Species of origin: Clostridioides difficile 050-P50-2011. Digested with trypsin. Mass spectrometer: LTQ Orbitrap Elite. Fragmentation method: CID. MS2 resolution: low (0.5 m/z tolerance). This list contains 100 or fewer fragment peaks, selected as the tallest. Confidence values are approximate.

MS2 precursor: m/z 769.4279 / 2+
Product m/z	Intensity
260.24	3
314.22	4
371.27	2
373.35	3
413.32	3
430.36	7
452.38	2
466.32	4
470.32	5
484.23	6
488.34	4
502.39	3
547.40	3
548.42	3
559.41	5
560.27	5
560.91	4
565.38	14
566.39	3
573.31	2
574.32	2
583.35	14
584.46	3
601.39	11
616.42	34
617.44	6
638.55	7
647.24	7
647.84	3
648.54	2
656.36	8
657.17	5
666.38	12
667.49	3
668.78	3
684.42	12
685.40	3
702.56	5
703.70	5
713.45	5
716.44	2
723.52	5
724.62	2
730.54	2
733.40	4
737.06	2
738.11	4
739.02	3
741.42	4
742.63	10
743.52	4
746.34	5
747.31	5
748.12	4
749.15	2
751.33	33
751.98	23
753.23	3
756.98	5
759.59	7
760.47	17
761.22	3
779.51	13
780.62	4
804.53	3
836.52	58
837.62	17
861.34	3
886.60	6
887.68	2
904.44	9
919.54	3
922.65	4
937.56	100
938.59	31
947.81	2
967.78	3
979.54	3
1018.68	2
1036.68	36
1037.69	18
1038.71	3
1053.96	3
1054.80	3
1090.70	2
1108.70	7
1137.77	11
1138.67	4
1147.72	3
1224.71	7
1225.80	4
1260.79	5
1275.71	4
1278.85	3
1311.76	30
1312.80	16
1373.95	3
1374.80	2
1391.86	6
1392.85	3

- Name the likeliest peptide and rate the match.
  ILSSTVTGYGEGLIK
Conf.: very high, 99%

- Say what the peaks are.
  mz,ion
260.24,y2
430.36,y4
559.41,y5
616.42,y6
779.51,y7
836.52,y8
937.56,y9
1036.68,y10
1137.77,y11
1224.71,y12
1311.76,y13
656.36,y13(2+)
314.22,b3
502.39,b5
601.39,b6
702.56,b7
759.59,b8
922.65,b9
979.54,b10
1108.70,b11
1278.85,b13
1391.86,b14
413.32,y4-17
919.54,y9-18
1018.68,y10-18
583.35,b6-18
684.42,b7-18
741.42,b8-18
904.44,b9-18
1090.70,b11-18
1147.72,b12-18
1260.79,b13-18
760.47,prec-18(2+)
584.46,b6-18 M+1
617.44,y6 M+1
685.40,b7-18 M+1
780.62,y7 M+1
837.62,y8 M+1
938.59,y9 M+1
1037.69,y10 M+1
1138.67,y11 M+1
1225.80,y12 M+1
1312.80,y13 M+1
1392.85,b14 M+1